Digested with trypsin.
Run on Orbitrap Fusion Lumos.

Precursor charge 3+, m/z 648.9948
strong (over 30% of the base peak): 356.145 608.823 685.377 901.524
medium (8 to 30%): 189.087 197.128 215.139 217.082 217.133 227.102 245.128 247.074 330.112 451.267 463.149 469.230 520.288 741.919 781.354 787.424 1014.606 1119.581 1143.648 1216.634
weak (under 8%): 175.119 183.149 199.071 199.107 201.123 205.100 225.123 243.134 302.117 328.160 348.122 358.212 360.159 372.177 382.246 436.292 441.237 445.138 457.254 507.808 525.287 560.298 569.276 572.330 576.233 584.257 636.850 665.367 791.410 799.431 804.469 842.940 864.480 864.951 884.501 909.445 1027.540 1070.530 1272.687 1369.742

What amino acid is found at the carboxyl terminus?
Arginine (R).

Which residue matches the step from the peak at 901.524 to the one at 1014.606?
Observed 113.082, residue mass 113.084, matched to leucine or isoleucine (L/I).

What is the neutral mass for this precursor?
Applying (m/z − 1.00728) × 3 yields 1943.963 Da.

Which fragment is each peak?
901.524 [y8], 685.377 [y12++], 356.145 [int. PEE], 469.230 [int. LPEE], 189.087 [a2], 463.149 [b4], 215.139 [int. EL-CO], 217.082 [b2], 451.267 [y8++], 227.102 [int. PE], 520.288 [y4], 245.128 [int. PF], 1014.606 [y9], 247.074 [int. MD], 330.112 [b3-H2O], 741.919 [y13++], 1143.648 [y10], 217.133 [int. PF-CO], 804.469 [y7], 799.431 [y14++], 199.107 [int. PE-CO], 864.951 [y15++], 445.138 [b4-H2O], 507.808 [y9++], 243.134 [int. EL], 1369.742 [y12], 636.850 [y11++], 1272.687 [y11], 348.122 [b3], 199.071 [b2-H2O], 572.330 [y10++], 175.119 [y1], 225.123 [int. EL-H2O], 372.177 [int. EEL], 382.246 [int. PGVK], 360.159 [int. MDL], 884.501 [y8-NH3], 576.233 [b5]

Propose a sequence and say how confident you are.
DTMDLPEELPGVKPFTR [confident, 99%]

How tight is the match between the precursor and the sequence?
Calc. m/z 648.9960, error -1.9 ppm.

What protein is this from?
Methylmalonyl-CoA mutase, mitochondrial (MMUT, P22033), residues 77 to 93.

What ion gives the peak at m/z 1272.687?
Peak m/z 1272.687 -> y11: the last 11 residues (EELPGVKPFTR), charge 1+.